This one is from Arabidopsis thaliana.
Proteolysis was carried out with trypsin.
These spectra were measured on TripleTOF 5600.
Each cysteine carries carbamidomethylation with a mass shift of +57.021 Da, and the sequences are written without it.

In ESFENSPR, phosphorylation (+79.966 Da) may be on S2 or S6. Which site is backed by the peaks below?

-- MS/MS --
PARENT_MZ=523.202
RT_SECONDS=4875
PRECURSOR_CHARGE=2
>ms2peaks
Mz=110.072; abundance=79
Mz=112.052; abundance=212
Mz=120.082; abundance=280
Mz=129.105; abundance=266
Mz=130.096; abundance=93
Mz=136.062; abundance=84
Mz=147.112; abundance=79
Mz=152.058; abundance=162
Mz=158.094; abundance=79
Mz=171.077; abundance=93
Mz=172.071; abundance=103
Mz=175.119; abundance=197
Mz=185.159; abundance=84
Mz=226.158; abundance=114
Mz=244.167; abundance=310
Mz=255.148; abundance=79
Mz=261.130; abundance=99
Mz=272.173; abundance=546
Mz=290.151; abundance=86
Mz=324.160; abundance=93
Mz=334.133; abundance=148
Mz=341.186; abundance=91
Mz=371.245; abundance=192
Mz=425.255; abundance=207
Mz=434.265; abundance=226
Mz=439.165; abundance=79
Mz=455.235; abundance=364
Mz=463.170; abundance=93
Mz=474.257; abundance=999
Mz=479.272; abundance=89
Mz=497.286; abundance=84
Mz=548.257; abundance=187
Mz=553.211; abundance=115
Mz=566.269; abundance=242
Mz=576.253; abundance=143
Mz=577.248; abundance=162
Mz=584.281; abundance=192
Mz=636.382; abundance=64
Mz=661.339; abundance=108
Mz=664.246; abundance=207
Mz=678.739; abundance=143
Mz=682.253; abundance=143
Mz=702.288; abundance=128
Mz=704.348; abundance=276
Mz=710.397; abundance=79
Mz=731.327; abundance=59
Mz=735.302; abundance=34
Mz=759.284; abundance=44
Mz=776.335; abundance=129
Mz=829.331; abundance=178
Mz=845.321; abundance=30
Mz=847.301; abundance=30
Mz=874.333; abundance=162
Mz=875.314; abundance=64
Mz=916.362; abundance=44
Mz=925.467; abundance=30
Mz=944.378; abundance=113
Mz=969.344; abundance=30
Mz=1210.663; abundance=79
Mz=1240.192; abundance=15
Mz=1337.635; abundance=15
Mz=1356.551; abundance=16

The answer is S6, corresponding to ESFENS(ph)PR. Ion(s) y4 at 553.211, y5 at 682.253 and y6 at 829.331: match for S6, no match for S2.

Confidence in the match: near certain
Peaks accounted for: {"y1": 175.12, "y2": 272.17, "y3": 439.17, "y4": 553.21, "y5": 682.25, "y6": 829.33, "y7": 916.36, "y1-NH3": 158.09, "y2-NH3": 255.15, "y4-H3PO4": 455.24, "y5-H3PO4": 584.28, "y5-H2O": 664.25, "immonium F": 120.08}